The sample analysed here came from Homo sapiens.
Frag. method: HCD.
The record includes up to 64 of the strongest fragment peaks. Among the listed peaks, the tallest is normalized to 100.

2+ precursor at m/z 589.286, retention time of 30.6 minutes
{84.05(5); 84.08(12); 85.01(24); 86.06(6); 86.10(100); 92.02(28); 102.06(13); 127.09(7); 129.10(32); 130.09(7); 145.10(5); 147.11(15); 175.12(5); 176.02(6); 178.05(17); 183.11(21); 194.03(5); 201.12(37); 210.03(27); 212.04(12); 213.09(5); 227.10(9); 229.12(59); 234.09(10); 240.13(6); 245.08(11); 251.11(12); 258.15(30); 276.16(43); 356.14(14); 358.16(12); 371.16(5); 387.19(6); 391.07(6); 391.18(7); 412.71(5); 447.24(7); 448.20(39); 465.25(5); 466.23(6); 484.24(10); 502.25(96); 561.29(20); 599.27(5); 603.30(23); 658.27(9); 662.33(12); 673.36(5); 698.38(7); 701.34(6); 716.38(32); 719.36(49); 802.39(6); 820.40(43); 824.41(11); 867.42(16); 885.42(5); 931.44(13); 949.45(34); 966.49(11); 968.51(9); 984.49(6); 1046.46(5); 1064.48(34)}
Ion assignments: 147.11 y1; 276.16 y2; 391.18 y3; 448.20 y4; 561.29 y5; 662.33 y6; 719.36 y7; 820.40 y8; 949.45 y9; 1064.48 y10; 229.12 b2; 358.16 b3; 129.10 y1-H2O; 130.09 y1-NH3; 258.15 y2-H2O; 701.34 y7-H2O; 802.39 y8-H2O; 931.44 y9-H2O; 1046.46 y10-H2O; 201.12 a2; 245.08 int. N[Deamidated]E; 387.19 int. TIGD; 84.05 immonium E-H2O; 84.08 immonium K-NH3; 86.10 immonium L/I; 102.06 immonium E
Top candidate: LN[Deamidated]ETGTIGDEK
Probability: 0.90
Close rivals: none in contention
Chemical formula: C48H80N12O22; Monoisotopic mass: 1176.5510 Da; Species: Homo sapiens; Stretches of unproven order: none